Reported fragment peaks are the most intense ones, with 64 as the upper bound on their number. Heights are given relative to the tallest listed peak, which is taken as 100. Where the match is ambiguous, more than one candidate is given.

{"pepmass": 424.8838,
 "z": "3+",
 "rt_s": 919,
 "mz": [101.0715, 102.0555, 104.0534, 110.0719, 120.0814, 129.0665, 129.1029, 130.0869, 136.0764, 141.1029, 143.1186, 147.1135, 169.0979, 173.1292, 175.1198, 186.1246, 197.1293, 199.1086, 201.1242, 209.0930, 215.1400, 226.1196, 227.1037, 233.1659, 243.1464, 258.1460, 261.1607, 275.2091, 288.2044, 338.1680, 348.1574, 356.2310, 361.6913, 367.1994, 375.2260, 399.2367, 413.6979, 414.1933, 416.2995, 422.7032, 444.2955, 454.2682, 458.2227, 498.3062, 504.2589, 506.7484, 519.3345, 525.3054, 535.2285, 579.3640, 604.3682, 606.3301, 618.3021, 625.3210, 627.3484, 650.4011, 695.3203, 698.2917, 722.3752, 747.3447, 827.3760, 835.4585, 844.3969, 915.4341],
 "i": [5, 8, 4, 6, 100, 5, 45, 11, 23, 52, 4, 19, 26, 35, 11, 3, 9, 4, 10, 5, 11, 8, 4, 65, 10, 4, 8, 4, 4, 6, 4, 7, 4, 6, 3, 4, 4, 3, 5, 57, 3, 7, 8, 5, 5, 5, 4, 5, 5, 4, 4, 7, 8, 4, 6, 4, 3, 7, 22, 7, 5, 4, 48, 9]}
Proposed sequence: FLPAPENHGYK 99%
PTMs: none
Theoretical neutral mass: 1271.6299 Da
Error: -0.2 ppm
Backbone bonds with an ion: 8 of 10
Residues the ladder does not order: F1-L2, G9-Y10
Identified fragments:
- E immonium, 102.0555
- H immonium, 110.0719
- F immonium, 120.0814
- y(1)-H2O, 129.1029
- y(1)-NH3, 130.0869
- Y immonium, 136.0764
- internal PA-CO, 141.1029
- y(1), 147.1135
- internal PA, 169.0979
- internal PE-CO, 199.1086
- internal PE-H2O, 209.0930
- internal PE, 227.1037
- a(2), 233.1659
- b(2), 261.1607
- y(9)^3+, 338.1680
- y(3), 367.1994
- y(7)-H2O^2+, 413.6979
- y(7)-NH3^2+, 414.1933
- y(7)^2+, 422.7032
- y(8)^2+, 458.2227
- y(4), 504.2589
- y(9)^2+, 506.7484
- internal PENHG, 535.2285
- y(5), 618.3021
- internal PENHGY, 698.2917
- y(6), 747.3447
- y(7)-NH3, 827.3760
- y(7), 844.3969
- y(8), 915.4341

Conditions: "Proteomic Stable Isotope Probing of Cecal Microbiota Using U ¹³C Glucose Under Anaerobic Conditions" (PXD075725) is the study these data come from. Sample conditions: organism: mouse cecal microbiota; treatment: 100% U-13C glucose labelling; medium: deoxygenated M9 medium with 0.3 g/L sodium thioglycolate; setting: anaerobic incubation. Protease for the digest: trypsin. Fragmentation by HCD; spectra measured on Orbitrap Fusion Lumos.